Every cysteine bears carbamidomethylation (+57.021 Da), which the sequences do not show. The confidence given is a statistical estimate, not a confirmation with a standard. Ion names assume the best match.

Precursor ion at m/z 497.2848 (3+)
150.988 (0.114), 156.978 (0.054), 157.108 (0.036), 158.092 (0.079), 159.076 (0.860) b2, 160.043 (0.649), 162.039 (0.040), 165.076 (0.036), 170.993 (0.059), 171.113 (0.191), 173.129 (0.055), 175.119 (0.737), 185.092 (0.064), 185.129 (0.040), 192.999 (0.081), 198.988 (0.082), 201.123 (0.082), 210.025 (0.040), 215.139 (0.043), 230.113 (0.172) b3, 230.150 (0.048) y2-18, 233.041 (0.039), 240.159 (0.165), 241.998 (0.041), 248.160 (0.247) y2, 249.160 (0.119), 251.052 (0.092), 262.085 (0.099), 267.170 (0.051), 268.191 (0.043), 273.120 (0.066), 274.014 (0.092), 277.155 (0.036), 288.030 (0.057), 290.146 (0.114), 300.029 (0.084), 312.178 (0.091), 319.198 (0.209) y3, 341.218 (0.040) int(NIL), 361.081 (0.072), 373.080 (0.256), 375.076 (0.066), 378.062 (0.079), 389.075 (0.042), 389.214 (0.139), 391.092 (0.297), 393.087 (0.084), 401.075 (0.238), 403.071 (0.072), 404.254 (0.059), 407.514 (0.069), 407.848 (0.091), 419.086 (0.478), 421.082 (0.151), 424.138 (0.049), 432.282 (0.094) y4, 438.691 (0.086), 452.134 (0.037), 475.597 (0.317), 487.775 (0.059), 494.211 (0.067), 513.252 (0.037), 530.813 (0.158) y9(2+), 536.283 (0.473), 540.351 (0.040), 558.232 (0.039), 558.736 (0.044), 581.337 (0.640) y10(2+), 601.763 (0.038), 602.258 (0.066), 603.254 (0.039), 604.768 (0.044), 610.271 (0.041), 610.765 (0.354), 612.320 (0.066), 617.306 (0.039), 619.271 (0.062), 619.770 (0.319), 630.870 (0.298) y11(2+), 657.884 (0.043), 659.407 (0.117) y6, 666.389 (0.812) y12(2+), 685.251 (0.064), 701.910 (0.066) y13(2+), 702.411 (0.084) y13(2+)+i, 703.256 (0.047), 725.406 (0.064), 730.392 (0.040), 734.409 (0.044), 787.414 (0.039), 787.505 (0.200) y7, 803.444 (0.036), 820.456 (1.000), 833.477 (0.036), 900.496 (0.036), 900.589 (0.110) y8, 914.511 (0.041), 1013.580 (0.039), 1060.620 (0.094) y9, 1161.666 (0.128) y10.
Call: SAAVTCLKNILATK, 99%
Modified residues: only the fixed ones; Molecular formula: C64H116N18O20S; Calculated mass: 1488.8334 Da; Error: -0.6 ppm; Share of listed intensity explained: 31%; Backbone bonds with an ion: 11 of 13; Taxon: Homo sapiens; Observed mass: 1488.833 Da

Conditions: Sample organism: Homo sapiens. Crosslinking mass spectrometry of purified recombinant human MRE11-RAD50-NBS1 (MRN) complex bound to DNA in the presence of ATM, to support cryo-EM structural models of DNA end sensing. One crosslinked gel sample was injected twice with two stepped collision energy settings. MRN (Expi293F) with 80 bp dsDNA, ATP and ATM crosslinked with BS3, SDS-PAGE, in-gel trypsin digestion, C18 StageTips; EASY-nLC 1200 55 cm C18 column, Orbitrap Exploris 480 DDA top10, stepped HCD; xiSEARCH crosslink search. Recorded for this sample: material: purified recombinant MRN complex with ATM and DNA; strain: Expi293F (expression host); treatment: BS3 crosslinking with 80 bp dsDNA, ATP and ATM; extract: in-gel trypsin digest. enzyme=trypsin. Source instrument: Orbitrap Exploris 480. Where isotope peaks gave a fragment's charge, it was converted to its singly charged m/z.